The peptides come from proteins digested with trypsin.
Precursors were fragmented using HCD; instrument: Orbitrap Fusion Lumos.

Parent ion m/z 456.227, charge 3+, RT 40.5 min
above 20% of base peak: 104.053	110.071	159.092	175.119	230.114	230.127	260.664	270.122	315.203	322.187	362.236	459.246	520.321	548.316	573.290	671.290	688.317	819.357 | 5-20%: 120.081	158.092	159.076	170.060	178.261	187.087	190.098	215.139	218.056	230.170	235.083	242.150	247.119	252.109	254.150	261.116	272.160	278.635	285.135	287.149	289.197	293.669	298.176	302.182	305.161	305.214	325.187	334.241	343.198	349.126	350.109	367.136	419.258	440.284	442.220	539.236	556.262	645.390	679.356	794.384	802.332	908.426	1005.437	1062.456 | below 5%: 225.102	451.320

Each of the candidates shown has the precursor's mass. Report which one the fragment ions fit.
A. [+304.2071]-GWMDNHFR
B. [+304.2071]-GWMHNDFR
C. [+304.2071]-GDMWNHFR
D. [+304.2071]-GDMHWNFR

The peptide is [+304.2071]-GWMDNHFR (A).

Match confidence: near certain
Identified fragments:
362.236: b1
548.316: b2
322.187: y2
159.092: imm. W
573.290: y4
520.321: a2
688.317: y5
175.119: y1
110.071: imm. H
104.053: imm. M
459.246: y3
819.357: y6
230.127: y3++
671.290: y5-NH3
794.384: b4
556.262: y4-NH3
252.109: internal NH
802.332: y6-NH3
305.214: intact tag
278.635: y4-NH3++
334.241: a1
367.136: internal DNH
287.149: y4++
679.356: b3
442.220: y3-NH3
305.161: y2-NH3
908.426: b5
120.081: imm. F
158.092: y1-NH3
285.135: internal HF
1005.437: y7